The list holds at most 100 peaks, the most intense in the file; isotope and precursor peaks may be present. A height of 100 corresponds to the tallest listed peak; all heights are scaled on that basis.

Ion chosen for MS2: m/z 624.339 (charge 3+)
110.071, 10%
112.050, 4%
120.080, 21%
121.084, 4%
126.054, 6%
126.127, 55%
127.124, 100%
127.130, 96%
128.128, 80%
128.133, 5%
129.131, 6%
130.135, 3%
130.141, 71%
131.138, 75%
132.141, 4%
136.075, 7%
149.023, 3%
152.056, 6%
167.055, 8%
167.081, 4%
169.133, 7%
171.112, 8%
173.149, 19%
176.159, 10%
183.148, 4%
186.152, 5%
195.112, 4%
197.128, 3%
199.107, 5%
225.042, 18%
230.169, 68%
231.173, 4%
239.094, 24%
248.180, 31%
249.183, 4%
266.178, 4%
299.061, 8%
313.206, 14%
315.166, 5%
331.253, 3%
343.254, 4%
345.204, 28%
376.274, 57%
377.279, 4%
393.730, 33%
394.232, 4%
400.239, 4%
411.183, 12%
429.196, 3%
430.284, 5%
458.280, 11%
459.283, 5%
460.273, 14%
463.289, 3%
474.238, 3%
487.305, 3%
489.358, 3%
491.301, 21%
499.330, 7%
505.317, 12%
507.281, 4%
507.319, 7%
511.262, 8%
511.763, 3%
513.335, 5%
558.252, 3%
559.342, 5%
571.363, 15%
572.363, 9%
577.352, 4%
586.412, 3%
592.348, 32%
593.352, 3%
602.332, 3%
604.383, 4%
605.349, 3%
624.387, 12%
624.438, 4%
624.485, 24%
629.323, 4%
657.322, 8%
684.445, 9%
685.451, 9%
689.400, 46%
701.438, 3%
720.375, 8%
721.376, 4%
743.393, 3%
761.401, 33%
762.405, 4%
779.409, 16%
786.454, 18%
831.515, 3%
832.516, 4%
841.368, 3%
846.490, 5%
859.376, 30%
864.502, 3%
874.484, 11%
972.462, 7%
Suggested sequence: [TMT6plex]-T[Phospho]FVSDLLPPTDK[TMT6plex]
Probability: 0.99
Modified residues: a TMT 6/10/11-plex tag on the N-terminus, phosphorylation on T1 and a TMT 6/10/11-plex tag on K12 | Formula: C77[13C]8H138N15[15N]2O27P | Theoretical neutral mass: 1869.9895 Da | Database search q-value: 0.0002 | Organism: Homo sapiens | Neutral mass: 1869.995 Da | Stretches of unproven order: S4-D5
Fragment matches:
y1 376.274
y2 491.301
y3 592.348
y4 689.400
y4++ 345.204
y5 786.454
y5++ 393.730
b1 411.183
b2 558.252
b3 657.322
b5 859.376
b6 972.462
b2-H3PO4 460.273
b3-H3PO4 559.342
b5-H3PO4 761.401
b5-H2O 841.368
b6-H3PO4 874.484
a3 629.323
internal PT-CO 171.112
internal PP 195.112
internal PT 199.107
imm. F 120.080
whole tag 230.169
tag reporter 126.127
tag reporter 127.124
tag reporter 127.130
tag reporter 128.128
tag reporter 128.133
tag reporter 129.131
tag reporter 130.135
tag reporter 130.141
tag reporter 131.138
imm. F isotope 121.084
tag reporter isotope 132.141
whole tag isotope 231.173
y1 isotope 377.279
y5++ isotope 394.232
y3 isotope 593.352
b5-H3PO4 isotope 762.405

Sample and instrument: Taxon: Homo sapiens. Proteins were cut into peptides with trypsin. Analysis was carried out on Q Exactive.